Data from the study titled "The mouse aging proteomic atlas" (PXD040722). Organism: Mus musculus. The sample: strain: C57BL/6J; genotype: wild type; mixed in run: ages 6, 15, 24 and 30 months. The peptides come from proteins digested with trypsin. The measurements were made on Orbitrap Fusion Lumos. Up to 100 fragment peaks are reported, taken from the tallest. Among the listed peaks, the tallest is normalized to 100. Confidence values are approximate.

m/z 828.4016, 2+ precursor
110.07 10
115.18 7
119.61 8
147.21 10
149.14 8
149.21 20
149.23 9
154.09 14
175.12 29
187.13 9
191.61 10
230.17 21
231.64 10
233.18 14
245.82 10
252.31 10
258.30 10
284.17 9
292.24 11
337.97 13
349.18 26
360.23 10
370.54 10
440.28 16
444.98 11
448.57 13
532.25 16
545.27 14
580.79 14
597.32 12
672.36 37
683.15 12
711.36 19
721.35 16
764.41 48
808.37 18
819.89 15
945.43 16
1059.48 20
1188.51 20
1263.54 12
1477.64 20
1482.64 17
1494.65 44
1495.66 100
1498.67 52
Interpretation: [+304.2071]-YENHSATAESSR
Chance of being right: 99%
Mods: a TMTpro tag on the N-terminus; Calculated monoisotopic mass: 1654.7872 Da; Precursor mass error: +0.9 ppm; Matched intensity: 29%; Cleavages seen: 7 of 11; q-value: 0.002; Order not fixed by the main ion series: A6-E9
Fragment assignments:
175.12 → y1
349.18 → y3
721.35 → y7
808.37 → y8
945.43 → y9
1059.48 → y10
1188.51 → y11
597.32 → b2
711.36 → b3
545.27 → b7-H2O++
580.79 → b8-H2O++
440.28 → a1
819.89 → parent-NH3++
110.07 → H immonium